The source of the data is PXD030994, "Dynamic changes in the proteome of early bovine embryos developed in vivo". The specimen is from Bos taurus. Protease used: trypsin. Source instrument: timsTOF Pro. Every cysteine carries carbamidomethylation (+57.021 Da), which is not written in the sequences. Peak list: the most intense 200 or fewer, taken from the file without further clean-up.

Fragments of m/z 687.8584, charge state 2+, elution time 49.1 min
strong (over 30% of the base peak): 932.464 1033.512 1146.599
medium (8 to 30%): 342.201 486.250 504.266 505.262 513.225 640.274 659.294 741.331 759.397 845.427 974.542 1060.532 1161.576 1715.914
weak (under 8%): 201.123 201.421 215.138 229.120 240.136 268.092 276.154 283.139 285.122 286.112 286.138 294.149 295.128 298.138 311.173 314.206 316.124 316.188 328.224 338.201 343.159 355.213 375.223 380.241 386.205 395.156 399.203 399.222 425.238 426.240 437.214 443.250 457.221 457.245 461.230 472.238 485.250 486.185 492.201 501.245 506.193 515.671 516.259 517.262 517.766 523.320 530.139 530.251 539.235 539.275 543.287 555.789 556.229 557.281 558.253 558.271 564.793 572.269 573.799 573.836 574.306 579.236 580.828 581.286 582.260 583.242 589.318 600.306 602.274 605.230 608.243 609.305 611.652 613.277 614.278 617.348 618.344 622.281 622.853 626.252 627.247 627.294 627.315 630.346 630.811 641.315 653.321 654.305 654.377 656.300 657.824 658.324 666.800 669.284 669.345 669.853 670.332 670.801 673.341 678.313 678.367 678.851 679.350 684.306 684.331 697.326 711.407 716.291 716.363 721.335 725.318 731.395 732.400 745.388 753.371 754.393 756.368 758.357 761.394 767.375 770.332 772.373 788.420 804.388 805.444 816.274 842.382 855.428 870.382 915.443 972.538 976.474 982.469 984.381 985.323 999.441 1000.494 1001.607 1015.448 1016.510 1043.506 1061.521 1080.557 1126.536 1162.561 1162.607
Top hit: DILTSNNIEVEK [secure]
Monoisotopic mass: 1373.7038 Da
Precursor mass error: -1.1 ppm
Backbone bonds with an ion: 10 of 11
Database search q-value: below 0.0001
From protein: Apolipoprotein D (APOD, Q32KY0)
Protein positions: 165-176
Measured neutral mass: 1373.702 Da
Order taken from the database: E11-K12
Peak identities: {"276.15": "y2 +EK", "375.22": "y3 +V", "504.27": "y4 +E", "617.35": "y5 +I", "731.40": "y6 +N", "845.43": "y7 +N", "932.46": "y8 +S", "1033.51": "y9 +T", "1146.60": "y10 +L", "573.80": "y10(2+)", "630.35": "y11(2+) +I", "229.12": "b2 +DI", "342.20": "b3 +L", "443.25": "b4 +T", "758.36": "b7 +SNN", "1000.49": "b9 +IE", "486.25": "y4-H2O", "915.44": "y8-NH3", "564.79": "y10-H2O(2+)", "425.24": "b4-H2O", "627.29": "b6-NH3", "741.33": "b7-NH3", "982.47": "b9-H2O", "201.12": "a2", "314.21": "a3", "678.85": "p-H2O(2+)", "679.35": "p-NH3(2+)", "215.14": "internal LT", "316.12": "internal SNN", "328.22": "internal ILT", "574.31": "y10(2+)+i", "732.40": "y6+i"}